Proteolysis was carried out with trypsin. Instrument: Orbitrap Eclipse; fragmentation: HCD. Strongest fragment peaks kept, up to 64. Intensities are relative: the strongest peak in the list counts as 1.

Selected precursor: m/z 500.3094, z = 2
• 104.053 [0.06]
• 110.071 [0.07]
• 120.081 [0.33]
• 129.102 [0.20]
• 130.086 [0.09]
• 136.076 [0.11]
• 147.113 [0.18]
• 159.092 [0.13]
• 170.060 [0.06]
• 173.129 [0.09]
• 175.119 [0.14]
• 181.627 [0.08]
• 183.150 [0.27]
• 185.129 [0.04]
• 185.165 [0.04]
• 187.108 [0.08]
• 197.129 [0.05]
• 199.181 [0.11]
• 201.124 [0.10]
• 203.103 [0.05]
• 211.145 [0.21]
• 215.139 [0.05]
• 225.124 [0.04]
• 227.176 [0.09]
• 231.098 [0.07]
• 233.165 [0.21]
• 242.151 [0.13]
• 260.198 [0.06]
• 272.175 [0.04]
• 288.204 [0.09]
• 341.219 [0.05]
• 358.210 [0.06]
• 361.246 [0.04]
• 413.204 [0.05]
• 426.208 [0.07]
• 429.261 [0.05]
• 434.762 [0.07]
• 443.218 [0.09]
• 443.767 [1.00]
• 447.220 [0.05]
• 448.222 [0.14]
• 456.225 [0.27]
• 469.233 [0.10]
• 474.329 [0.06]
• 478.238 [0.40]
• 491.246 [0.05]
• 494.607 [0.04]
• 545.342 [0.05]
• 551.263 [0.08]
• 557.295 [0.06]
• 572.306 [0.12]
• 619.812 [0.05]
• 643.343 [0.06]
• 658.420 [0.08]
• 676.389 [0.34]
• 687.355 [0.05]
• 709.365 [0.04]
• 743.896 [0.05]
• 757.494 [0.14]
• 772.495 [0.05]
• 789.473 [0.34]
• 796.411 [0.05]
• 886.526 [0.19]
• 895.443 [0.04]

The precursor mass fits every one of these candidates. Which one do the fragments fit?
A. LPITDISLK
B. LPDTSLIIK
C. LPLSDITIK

Candidate C.

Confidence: 99%
Identified fragments: 147.113: y1+; 260.198: y2+; 361.246: y3+; 474.329: y4+; 676.389: y6+; 789.473: y7+; 886.526: y8+; 443.767: y8++; 211.145: b2+; 129.102: y1-H2O+; 130.086: y1-NH3+; 434.762: y8-H2O++; 183.150: a2+; 413.204: internal-PLSD